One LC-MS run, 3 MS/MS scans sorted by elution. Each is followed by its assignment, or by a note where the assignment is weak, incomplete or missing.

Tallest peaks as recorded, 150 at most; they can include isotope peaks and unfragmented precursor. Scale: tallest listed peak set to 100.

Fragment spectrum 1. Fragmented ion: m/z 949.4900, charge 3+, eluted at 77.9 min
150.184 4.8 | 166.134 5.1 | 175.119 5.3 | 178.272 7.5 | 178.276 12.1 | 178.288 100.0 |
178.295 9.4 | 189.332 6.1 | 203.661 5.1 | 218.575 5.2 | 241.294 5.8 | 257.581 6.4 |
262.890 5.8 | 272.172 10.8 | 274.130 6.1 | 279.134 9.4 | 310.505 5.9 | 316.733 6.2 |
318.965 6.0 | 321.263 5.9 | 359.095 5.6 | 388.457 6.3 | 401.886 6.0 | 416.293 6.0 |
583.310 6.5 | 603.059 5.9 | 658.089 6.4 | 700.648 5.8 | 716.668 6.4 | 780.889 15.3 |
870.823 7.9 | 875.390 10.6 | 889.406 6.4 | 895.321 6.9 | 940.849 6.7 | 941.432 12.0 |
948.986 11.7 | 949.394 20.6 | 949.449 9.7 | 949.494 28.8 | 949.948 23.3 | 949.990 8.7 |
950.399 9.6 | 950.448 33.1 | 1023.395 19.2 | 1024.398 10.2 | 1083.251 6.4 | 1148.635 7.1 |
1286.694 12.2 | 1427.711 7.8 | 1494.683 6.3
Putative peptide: unassigned

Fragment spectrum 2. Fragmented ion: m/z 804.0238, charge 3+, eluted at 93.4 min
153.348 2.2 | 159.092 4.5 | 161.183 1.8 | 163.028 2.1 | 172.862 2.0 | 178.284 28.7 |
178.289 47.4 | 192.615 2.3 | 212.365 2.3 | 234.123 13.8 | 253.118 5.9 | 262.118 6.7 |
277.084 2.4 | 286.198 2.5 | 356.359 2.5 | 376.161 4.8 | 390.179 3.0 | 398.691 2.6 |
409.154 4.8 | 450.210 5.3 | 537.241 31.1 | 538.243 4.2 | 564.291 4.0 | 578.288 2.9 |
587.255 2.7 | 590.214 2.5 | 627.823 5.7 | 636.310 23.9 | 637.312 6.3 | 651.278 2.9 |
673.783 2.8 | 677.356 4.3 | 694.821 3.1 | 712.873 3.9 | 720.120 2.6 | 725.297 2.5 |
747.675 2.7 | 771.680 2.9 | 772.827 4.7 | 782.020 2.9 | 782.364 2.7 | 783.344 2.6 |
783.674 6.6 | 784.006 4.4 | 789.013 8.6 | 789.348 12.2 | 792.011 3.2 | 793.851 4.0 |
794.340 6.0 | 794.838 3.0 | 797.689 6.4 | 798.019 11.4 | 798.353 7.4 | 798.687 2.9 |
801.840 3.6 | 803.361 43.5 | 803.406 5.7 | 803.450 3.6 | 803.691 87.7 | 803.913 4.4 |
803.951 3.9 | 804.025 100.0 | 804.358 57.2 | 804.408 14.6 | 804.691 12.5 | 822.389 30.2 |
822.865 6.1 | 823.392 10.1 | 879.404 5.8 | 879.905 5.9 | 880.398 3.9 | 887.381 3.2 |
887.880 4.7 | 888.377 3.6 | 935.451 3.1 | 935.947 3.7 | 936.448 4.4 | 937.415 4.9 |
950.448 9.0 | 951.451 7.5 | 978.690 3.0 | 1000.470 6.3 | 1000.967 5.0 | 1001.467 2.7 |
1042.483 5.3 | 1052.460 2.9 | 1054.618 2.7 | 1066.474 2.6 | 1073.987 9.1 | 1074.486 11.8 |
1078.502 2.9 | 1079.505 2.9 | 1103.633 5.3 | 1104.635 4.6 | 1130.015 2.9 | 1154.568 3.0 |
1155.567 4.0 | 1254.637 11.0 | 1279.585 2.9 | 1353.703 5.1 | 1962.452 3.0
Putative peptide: not identified

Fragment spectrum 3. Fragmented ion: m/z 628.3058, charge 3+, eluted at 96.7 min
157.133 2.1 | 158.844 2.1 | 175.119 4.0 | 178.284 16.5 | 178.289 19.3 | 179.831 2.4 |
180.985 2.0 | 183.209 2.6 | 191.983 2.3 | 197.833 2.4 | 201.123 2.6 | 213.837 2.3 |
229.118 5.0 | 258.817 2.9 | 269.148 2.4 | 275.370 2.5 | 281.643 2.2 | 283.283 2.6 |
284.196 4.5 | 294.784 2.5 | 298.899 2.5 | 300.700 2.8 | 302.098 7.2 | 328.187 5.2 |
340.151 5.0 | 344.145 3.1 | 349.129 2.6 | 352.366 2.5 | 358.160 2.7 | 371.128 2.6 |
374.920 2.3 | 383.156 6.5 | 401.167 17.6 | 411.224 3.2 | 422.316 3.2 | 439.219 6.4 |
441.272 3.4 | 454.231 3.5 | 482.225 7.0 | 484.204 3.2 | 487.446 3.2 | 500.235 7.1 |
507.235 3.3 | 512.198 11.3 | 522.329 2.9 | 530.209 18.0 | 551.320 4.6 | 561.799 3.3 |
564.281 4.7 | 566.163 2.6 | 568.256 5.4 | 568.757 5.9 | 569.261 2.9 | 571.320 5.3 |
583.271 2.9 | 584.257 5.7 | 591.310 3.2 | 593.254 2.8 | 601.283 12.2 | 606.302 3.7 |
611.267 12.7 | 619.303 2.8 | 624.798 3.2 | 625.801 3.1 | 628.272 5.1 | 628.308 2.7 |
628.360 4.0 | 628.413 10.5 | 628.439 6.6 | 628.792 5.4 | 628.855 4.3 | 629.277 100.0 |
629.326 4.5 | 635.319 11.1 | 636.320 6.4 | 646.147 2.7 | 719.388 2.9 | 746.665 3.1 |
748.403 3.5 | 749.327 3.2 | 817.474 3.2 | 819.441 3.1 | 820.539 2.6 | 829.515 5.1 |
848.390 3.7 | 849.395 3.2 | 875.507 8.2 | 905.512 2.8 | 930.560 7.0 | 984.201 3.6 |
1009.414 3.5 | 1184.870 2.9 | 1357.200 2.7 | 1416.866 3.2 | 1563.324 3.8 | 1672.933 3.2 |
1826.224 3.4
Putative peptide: unidentified

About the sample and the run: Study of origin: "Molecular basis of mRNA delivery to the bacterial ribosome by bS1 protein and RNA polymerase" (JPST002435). Origin (species): Escherichia coli. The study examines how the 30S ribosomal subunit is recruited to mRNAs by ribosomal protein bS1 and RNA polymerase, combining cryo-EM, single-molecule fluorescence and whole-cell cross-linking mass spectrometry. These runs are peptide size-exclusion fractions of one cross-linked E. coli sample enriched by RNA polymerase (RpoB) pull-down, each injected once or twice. Recorded for this sample: fraction: peptide SEC fraction 11. Digestion protease: trypsin. Note that the instrument was Orbitrap Fusion Lumos.